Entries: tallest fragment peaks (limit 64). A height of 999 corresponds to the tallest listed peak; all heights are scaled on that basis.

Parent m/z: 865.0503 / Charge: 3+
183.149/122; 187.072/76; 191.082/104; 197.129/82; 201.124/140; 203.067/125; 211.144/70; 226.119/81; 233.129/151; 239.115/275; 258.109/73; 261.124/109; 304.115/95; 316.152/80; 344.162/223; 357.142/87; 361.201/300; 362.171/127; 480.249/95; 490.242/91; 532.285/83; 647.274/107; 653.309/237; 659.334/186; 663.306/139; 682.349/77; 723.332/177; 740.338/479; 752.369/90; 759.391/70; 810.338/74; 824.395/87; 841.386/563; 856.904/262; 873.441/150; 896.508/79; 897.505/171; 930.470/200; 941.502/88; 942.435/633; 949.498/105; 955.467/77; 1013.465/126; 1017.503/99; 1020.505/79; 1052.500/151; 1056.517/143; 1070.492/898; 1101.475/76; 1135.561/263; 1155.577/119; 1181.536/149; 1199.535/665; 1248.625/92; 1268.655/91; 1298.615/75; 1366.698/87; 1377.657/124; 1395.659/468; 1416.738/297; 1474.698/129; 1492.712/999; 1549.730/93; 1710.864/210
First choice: SDTPYTYTDGPPVEGATTSYEWR, 0.99
Mods: none | Precursor error: -0.1 ppm | Bond coverage: 15 of 22 | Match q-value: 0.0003 | Organism: Streptomyces rimosus
Peak assignments:
183.149/122 "none"; 187.072/76 "int(EG)"; 191.082/104 "none"; 197.129/82 "int(PV)"; 201.124/140 "none"; 203.067/125 "b2"; 211.144/70 "none"; 226.119/81 "none"; 233.129/151 "int(PY-CO)"; 239.115/275 "none"; 258.109/73 "int(EGA)"; 261.124/109 "int(PY)"; 304.115/95 "b3"; 316.152/80 "none"; 344.162/223 "int(TPY-H2O)"; 357.142/87 "none"; 361.201/300 "y2"; 362.171/127 "int(TPY)"; 480.249/95 "int(PPVEG)"; 490.242/91 "y3"; 532.285/83 "none"; 647.274/107 "b6-H2O"; 653.309/237 "y4"; 659.334/186 "none"; 663.306/139 "none"; 682.349/77 "none"; 723.332/177 "none"; 740.338/479 "y5"; 752.369/90 "none"; 759.391/70 "none"; 810.338/74 "b7-H2O"; 824.395/87 "none"; 841.386/563 "y6"; 856.904/262 "none"; 873.441/150 "none"; 896.508/79 "none"; 897.505/171 "none"; 930.470/200 "none"; 941.502/88 "none"; 942.435/633 "y7"; 949.498/105 "none"; 955.467/77 "none"; 1013.465/126 "y8"; 1017.503/99 "none"; 1020.505/79 "none"; 1052.500/151 "none"; 1056.517/143 "none"; 1070.492/898 "y9"; 1101.475/76 "none"; 1135.561/263 "none"; 1155.577/119 "none"; 1181.536/149 "y10-H2O"; 1199.535/665 "y10"; 1248.625/92 "none"; 1268.655/91 "none"; 1298.615/75 "y11"; 1366.698/87 "none"; 1377.657/124 "y12-H2O"; 1395.659/468 "y12"; 1416.738/297 "none"; 1474.698/129 "y13-H2O"; 1492.712/999 "y13"; 1549.730/93 "y14"; 1710.864/210 "none"

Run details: The sample under study is from Streptomyces rimosus subsp. rimosus. Sample conditions: material: cells. Digestion of the proteins employed trypsin. Spectra were acquired on Q Exactive HF. Processing: isotope clusters collapsed and converted to charge 1; other peaks left as measured.